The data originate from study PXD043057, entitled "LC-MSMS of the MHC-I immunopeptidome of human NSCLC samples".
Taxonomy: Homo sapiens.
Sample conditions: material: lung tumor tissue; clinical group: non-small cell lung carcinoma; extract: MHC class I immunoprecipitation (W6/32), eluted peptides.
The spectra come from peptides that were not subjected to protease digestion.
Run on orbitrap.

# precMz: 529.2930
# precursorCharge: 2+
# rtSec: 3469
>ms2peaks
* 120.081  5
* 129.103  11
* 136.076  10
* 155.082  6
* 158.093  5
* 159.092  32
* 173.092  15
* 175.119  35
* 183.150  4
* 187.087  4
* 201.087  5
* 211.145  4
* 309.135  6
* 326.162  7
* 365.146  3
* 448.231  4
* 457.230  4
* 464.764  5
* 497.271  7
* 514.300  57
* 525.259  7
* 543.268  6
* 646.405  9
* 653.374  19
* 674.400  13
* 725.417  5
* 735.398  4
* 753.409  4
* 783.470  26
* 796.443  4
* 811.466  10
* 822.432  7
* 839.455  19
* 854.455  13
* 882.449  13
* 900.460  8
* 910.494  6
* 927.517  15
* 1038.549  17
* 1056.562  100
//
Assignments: {"497.271": "y_4", "448.231": "b_3", "674.400": "b_5", "811.466": "b_6", "646.405": "a_5", "136.076": "immonium Y"}
Peptide: YQRLLHEV [good, 90%]
Mods: none
Monoisotopic mass: 1056.5716 Da
Bond coverage: 4 of 7
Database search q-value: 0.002
Precursor neutral mass: 1056.571 Da
Order not fixed by the main ion series: Y1-R3, E7-V8